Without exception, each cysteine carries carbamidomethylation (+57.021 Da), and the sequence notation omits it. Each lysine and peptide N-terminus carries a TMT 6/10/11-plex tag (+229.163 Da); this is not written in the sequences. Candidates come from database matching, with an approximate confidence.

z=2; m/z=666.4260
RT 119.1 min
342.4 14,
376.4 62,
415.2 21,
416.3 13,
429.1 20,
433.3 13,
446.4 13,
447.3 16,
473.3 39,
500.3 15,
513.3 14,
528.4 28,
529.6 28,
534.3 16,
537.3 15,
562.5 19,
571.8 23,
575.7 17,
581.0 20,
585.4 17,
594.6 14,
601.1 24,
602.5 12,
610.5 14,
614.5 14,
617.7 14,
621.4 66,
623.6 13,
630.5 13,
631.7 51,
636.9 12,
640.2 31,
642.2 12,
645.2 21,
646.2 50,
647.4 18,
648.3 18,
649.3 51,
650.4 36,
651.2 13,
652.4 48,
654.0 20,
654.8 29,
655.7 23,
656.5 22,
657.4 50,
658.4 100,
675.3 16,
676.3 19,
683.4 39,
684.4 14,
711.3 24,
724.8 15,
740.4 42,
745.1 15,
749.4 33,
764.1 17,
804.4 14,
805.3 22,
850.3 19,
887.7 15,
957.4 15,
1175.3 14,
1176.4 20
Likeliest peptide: GQLFPLAK
Estimated confidence: fairly confident
Modified residues: only the fixed ones; Mass error: -0.3 ppm; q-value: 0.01; Protein's organism: Homo sapiens; Neutral mass: 1330.837 Da; Order taken from the database: G1-Q2, P5-L6
Ion assignments:
376.4 y1
415.2 b2
447.3 y2
500.3 a3
528.4 b3
675.3 b4
804.4 y5

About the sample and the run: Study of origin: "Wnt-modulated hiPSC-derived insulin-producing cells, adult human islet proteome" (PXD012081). The sample analysed here came from Homo sapiens. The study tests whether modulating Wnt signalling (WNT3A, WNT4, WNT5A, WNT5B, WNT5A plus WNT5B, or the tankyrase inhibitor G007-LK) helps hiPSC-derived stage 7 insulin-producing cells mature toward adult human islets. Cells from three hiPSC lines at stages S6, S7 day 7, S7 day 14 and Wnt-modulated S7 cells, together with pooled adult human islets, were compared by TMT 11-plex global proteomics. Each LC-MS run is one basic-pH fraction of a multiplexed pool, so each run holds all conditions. Protein cleavage by trypsin. Tandem mass spectra were obtained on Orbitrap Fusion by means of CID fragmentation. Fragment tolerance: 0.5 m/z.